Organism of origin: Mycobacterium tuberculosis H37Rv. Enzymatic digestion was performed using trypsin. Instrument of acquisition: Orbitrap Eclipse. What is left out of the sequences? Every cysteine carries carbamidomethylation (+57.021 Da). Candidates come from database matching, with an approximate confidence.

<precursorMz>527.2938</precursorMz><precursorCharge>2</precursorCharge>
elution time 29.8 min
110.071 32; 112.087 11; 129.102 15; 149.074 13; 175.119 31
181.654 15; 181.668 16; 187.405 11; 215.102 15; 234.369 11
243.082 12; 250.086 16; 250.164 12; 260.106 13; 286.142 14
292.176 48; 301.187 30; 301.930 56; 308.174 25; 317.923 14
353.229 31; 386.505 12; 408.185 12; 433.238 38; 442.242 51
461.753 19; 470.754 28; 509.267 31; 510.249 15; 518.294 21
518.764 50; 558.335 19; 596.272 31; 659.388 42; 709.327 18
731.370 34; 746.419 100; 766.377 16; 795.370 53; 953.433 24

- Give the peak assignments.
  175.119 -> y(1) +R, 558.335 -> y(6), 659.388 -> y(7) +T, 746.419 -> y(8) +S, 442.242 -> y(9)²⁺ +H, 470.754 -> y(10)²⁺ +G, 308.174 -> b(3) +LGH, 766.377 -> b(9), 433.238 -> y(9)-H2O²⁺, 461.753 -> y(10)-H2O²⁺, 518.294 -> precursor-H2O²⁺, 110.071 -> imm(H), 112.087 -> imm(R-NH3)

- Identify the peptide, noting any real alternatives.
  LGHSTAGAALR (confidence 0.99)

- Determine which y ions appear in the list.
  y1, y6, y7, y8, y9 and y10.

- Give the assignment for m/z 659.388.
  At m/z 659.388 the ion is y(7), which denotes the last 7 residues (TAGAALR), charge 1+.

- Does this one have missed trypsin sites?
  Zero.